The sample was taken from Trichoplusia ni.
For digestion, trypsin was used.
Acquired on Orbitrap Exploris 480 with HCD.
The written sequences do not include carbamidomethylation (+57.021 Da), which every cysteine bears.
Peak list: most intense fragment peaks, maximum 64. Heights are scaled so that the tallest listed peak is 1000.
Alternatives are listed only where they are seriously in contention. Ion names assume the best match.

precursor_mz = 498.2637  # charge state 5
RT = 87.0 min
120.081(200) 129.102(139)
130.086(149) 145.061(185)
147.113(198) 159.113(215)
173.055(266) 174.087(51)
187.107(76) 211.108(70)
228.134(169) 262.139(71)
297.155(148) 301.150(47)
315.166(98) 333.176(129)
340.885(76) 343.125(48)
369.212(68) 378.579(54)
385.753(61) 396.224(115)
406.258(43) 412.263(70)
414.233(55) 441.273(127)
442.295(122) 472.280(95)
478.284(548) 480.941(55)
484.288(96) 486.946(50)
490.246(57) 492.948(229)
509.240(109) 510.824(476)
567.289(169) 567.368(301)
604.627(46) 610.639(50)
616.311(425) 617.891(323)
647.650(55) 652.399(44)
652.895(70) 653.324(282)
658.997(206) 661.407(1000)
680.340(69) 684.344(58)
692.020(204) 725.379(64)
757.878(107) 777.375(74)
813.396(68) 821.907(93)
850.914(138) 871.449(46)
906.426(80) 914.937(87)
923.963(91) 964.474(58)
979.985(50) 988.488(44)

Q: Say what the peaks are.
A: y1 +K 147.113, y2 +D 262.139, y3 +A 333.176, y8++ 509.240, y14+++ 567.289, y15++ +F 923.963, y15+++ 616.311, y16+++ +Q 658.997, y17+++ +V 692.020, b2 +IN 228.134, b3 +S 315.166, b4 +V 414.233, y1-H2O 129.102, y1-NH3 130.086, b2-NH3 211.108, b3-H2O 297.155, b4-H2O 396.224, internal NSV 301.150, imm(F) 120.081

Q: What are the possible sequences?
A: INSVVQFANRLVEERHFDADK
ID confidence: 90%

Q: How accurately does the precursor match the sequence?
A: We calculate m/z 498.2606, so the error is +6.2 ppm.

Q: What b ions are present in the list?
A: b2, b3 and b4.

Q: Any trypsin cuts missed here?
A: 2 found, after R10 and R15.